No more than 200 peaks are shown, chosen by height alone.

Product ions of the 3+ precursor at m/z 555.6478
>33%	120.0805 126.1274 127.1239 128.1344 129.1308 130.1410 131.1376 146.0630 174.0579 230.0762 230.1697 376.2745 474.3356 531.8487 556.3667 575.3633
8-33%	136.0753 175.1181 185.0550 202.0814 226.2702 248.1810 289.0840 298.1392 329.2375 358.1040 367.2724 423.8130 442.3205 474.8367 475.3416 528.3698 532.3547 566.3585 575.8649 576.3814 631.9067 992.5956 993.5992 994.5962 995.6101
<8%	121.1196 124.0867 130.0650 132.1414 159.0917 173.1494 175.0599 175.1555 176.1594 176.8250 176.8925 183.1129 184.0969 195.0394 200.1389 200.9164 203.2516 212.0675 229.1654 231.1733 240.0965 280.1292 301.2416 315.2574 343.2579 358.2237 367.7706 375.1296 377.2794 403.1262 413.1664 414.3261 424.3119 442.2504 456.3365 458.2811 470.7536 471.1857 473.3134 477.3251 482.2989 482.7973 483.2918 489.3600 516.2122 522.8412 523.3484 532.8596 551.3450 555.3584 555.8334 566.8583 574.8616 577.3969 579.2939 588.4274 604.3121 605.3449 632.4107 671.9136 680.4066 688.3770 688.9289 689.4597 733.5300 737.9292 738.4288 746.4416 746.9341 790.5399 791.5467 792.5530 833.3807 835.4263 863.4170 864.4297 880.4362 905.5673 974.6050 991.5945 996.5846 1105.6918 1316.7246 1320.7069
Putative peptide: (ac)-MDNLSDTLK(tmt)K(tmt)
Match probability: 99%
Chemical formula: C66[13C]8H127N15[15N]2O23S; Bond coverage: 9 of 9; Taxon: Homo sapiens; Observed mass: 1663.922 Da; Order taken from the database: none
Peak identities: reporter ion = 126.1274; reporter ion = 127.1239; reporter ion = 128.1344; reporter ion = 129.1308; reporter ion = 130.1410; reporter ion = 131.1376; reporter ion 13C = 132.1414; a1 = 146.0630; b1 = 174.0579; b1 13C = 175.0599; DN-CO internal = 202.0814; DN internal = 230.0762; tag ion = 230.1697; tag ion 13C = 231.1733; b2 = 289.0840; y2^2 = 367.2724; y2^2 13C = 367.7706; a3 = 375.1296; y1 = 376.2745; y1 13C = 377.2794; b3 = 403.1262; y3^2 = 423.8130; y3^2 13C = 424.3119; y4^2 = 474.3356; y4^2 13C = 474.8367; y4^2 13C2 = 475.3416; b4 = 516.2122; y5-H2O^2 = 522.8412; y5^2 = 531.8487; y5^2 13C = 532.3547; y5^2 13C2 = 532.8596; y6-H2O^2 = 566.3585; y6-H2O^2 13C = 566.8583; y6^2 = 575.3633; y6^2 13C = 575.8649; y7^2 = 631.9067; y7^2 13C = 632.4107; y8^2 = 688.9289; y2 = 733.5300; y9-NH3^2 = 737.9292; y9-NH3^2 13C = 738.4288; y9^2 = 746.4416

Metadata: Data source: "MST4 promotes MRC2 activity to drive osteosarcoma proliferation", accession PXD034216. Species: Homo sapiens. Recorded for this sample: strain: SaOS-2; material: osteosarcoma cells; tmt mix: MST4 overexpression and empty vector control, three replicates each. Cleavage enzyme: trypsin. The instrument in this experiment was Orbitrap Fusion; ions were fragmented by HCD.